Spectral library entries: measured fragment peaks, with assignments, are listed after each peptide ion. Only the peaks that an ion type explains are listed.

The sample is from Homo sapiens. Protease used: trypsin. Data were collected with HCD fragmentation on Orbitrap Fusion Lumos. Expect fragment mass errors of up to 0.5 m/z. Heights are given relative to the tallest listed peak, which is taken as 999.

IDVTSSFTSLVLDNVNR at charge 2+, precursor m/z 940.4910
201.10,194 [a2] | 229.14,307 [b2] | 289.08,114 [y2] | 300.15,93 [a3] | 328.17,188 [b3] | 411.13,85 [b4-H2O] | 429.14,140 [b4] | 485.21,74 [y4-NH3] |
498.19,99 [b5-H2O] | 502.15,471 [y4] | 503.18,119 [y4 isotope] | 516.25,77 [b5] | 617.25,379 [y5] | 618.31,92 [y5 isotope] | 730.25,555 [y6] | 731.33,152 [y6 isotope] |
829.34,574 [y7] | 830.36,181 [y7 isotope] | 851.28,96 [b8] | 1029.46,591 [y9] | 1030.47,251 [y9 isotope] | 1130.53,999 [y10] | 1131.50,395 [y10 isotope] | 1277.57,517 [y11] |
1278.52,307 [y11 isotope] | 1364.64,590 [y12] | 1365.65,288 [y12 isotope] | 1451.64,513 [y13] | 1452.61,469 [y13 isotope] | 1552.69,321 [y14] | 1553.67,312 [y14 isotope]
Certainty: very high, 99%